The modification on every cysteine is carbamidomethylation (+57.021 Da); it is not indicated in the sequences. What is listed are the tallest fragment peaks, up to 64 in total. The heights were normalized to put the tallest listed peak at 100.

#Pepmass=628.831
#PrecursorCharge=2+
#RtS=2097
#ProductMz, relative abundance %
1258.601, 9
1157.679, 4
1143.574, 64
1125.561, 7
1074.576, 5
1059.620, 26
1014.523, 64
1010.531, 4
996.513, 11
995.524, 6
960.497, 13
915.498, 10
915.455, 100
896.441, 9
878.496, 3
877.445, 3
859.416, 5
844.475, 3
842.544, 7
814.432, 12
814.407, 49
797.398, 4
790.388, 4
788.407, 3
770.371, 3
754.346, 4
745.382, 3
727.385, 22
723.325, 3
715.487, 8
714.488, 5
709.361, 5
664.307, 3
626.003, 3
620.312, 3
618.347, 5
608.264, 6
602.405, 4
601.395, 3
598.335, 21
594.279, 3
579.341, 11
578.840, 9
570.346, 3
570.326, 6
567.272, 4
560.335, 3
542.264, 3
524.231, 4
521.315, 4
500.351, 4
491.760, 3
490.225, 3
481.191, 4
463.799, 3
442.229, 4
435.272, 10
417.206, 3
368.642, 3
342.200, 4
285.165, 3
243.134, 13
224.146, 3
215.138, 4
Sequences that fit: {"IEVTSEYLFR": "99%"}
Modifications: none; Theoretical neutral mass: 1255.6449 Da; Explained intensity: 60%; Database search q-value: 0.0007; Protein: Beta-galactosidase (lacZ, Q8X685); Measured neutral mass: 1255.647 Da
Ion assignments: 435.27: y3 +LFR, 598.34: y4 +Y, 727.39: y5 +E, 814.41: y6 +S, 915.46: y7 +T, 1014.52: y8 +V, 1143.57: y9 +E, 243.13: b2 +IE, 342.20: b3 +V, 709.36: y5-H2O, 996.51: y8-H2O, 1125.56: y9-H2O, 215.14: a2, 620.31: prec-NH3 2+, 481.19: internal-TSEY

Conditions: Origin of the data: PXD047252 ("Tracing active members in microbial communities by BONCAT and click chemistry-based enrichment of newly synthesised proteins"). The study's record names Saccharomyces cerevisiae and Escherichia coli str. K-12 substr. W3110. Sample conditions: extract: newly synthesised protein eluate (amino acid-blocked streptavidin beads). Peptides were generated by digestion with trypsin. MS used: Bruker Daltonics timsTOF series.